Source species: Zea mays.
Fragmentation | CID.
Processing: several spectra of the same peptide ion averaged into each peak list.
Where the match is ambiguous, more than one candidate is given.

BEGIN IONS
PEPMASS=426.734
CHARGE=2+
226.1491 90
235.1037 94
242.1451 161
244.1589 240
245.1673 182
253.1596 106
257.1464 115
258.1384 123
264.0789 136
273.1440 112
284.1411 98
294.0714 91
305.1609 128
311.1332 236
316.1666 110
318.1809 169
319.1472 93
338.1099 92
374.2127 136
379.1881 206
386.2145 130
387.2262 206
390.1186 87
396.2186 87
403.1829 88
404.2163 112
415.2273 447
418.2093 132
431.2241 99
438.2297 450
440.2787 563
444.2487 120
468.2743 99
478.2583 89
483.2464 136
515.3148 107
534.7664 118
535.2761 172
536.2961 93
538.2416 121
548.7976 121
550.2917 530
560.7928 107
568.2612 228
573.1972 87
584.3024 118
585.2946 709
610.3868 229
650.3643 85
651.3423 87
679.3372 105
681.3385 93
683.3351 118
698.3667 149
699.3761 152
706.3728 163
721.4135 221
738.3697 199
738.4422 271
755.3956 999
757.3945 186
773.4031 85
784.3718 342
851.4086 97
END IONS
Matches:
#1 PGIFYQK - 0.99
Mods: none
Molecular formula: C42H61N9O10
Explained intensity: 32%
Bond coverage: 4 of 6
Residues the ladder does not order: Y5-K7
Peak labels: y(3) 438.2297, y(4) 585.2946, y(5) 698.3667, y(6) 755.3956, b(4) 415.2273, y(2)-17 258.1384, y(4)-17 568.2612, y(5)-17 681.3385, y(6)-17 738.3697, precursor-17^2 418.2093, int GIF 318.1809